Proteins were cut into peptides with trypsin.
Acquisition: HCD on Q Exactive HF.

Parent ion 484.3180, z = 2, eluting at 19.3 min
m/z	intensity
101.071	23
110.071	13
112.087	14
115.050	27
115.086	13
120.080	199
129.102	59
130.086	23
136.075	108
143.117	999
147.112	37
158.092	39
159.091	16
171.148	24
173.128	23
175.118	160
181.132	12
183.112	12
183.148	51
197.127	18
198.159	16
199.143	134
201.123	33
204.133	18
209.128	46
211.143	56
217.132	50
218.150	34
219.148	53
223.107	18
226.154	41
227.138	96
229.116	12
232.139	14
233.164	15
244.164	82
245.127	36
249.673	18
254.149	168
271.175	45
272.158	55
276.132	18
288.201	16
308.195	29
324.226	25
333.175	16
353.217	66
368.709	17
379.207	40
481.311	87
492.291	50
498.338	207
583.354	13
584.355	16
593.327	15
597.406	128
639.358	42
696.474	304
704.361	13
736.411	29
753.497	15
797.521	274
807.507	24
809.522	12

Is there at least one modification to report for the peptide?
Yes, report carbamidomethylation on the N-terminus.

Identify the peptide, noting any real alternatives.
[+57.0215]-ITVVPILR
Chance of being right: 85%
Also possible: none of these (prob. 15%)

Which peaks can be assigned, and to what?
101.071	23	?
110.071	13	?
112.087	14	immonium R-NH3
115.050	27	?
115.086	13	?
120.080	199	?
129.102	59	?
130.086	23	?
136.075	108	?
143.117	999	a1
147.112	37	?
158.092	39	y1-NH3
159.091	16	?
171.148	24	internal-VV-CO
173.128	23	internal-TV-CO
175.118	160	y1
181.132	12	?
183.112	12	internal-TV-H2O
183.148	51	internal-PI-CO
197.127	18	internal-VP
198.159	16	?
199.143	134	internal-VV
201.123	33	internal-TV
204.133	18	?
209.128	46	?
211.143	56	internal-PI
217.132	50	?
218.150	34	?
219.148	53	?
223.107	18	?
226.154	41	?
227.138	96	?
229.116	12	?
232.139	14	?
233.164	15	?
244.164	82	a2
245.127	36	?
249.673	18	y4++
254.149	168	b2-H2O
271.175	45	y2-NH3
272.158	55	b2
276.132	18	?
288.201	16	y2
308.195	29	?
324.226	25	internal-PIL
333.175	16	?
353.217	66	b3-H2O
368.709	17	?
379.207	40	?
481.311	87	y4-NH3
492.291	50	?
498.338	207	y4
583.354	13	?
584.355	16	?
593.327	15	?
597.406	128	y5
639.358	42	?
696.474	304	y6
704.361	13	?
736.411	29	?
753.497	15	?
797.521	274	y7
807.507	24	?
809.522	12	?